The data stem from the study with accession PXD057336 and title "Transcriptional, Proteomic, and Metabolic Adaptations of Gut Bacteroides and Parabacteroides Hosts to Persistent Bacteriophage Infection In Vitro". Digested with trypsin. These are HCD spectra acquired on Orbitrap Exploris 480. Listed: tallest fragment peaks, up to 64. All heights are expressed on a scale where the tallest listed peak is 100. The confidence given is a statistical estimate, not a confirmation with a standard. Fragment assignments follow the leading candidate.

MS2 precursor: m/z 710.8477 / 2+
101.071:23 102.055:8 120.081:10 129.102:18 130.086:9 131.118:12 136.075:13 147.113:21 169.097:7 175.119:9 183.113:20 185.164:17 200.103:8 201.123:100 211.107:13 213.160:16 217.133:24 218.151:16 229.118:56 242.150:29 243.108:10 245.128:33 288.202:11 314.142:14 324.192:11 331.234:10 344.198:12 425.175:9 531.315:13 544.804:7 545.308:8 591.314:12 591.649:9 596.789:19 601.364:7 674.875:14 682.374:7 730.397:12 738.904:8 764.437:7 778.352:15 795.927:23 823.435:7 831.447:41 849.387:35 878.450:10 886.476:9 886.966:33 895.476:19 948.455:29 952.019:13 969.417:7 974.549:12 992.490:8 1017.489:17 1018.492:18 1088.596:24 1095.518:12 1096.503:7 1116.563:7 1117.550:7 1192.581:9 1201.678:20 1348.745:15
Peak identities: y1 +R at 175.119; y2 +L at 288.202; y6 at 778.352; y7 +A at 849.387; y8 +V at 948.455; y9 +F at 1095.518; y10 +P at 1192.581; y10++ at 596.789; b2 +DI at 229.118; b2-H2O at 211.107; a2 at 201.123; internal PFV at 344.198; F immonium at 120.081
Best match: DIPFVATNC(cam)DLR (near certain, 99%)
Mods: carbamidomethylation on C9
Elemental formula: C61H97N17O20S
Monoisotopic mass: 1419.6816 Da
From protein: HAD-IIA family hydrolase (DWX27_09285, A0A415NEG1)
Protein positions: 147-158
Organism: Bacteroides intestinalis
Precursor neutral mass: 1419.681 Da